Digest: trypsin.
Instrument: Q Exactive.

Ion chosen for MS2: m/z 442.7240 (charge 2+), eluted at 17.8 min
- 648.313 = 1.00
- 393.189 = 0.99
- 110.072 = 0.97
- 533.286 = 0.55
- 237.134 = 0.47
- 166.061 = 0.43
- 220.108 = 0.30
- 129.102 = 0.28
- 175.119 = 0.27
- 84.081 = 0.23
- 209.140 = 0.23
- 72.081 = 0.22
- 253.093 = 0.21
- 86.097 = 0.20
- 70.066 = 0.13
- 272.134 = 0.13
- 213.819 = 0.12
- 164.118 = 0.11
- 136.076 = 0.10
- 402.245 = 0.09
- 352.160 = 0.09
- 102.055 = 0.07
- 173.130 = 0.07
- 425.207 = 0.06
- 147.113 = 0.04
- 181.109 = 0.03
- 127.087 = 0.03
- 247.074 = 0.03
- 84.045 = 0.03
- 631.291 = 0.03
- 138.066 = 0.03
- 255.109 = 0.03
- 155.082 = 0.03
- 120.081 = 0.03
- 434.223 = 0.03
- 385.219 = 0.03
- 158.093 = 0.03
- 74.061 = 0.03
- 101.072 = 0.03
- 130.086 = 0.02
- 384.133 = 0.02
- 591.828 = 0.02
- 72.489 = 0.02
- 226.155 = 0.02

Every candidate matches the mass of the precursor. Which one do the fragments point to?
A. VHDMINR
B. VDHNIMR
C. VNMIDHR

VHDMINR, labeled A. Tally of matched b and y ions: 7 for A, 4 for B and 2 for C.

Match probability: 0.98
Ion assignments: 72.08 V immonium, 86.10 L/I immonium, 110.07 H immonium, 158.09 y(1)-NH3, 175.12 y(1), 209.14 a(2), 237.13 b(2), 247.07 int DM, 253.09 int HD, 272.13 y(2)-NH3, 352.16 b(3), 384.13 int HDM, 385.22 y(3)-NH3, 393.19 y(6)++, 402.25 y(3), 533.29 y(4), 631.29 y(5)-NH3, 648.31 y(5)